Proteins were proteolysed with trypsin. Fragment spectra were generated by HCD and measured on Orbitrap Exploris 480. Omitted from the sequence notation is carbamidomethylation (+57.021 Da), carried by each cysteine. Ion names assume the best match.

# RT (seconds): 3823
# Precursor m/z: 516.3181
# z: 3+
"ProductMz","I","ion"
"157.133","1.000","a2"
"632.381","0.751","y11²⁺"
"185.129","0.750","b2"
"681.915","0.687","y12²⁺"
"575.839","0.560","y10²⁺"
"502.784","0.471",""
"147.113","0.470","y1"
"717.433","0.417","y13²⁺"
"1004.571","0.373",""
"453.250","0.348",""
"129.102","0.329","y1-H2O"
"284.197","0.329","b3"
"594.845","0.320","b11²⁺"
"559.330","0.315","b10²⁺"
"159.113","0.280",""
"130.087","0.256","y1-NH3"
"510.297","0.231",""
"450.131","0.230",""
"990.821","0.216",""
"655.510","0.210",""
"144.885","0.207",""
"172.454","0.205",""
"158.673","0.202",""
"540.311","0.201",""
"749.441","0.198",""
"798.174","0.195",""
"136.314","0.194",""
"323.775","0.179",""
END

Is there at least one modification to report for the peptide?
No modification to report.

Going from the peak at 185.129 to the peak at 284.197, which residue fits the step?
That is a gap of 99.068, so it matches valine (V) (residue mass 99.068).

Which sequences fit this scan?
LAVIAQHRIDALVK
Chance of being right: 99%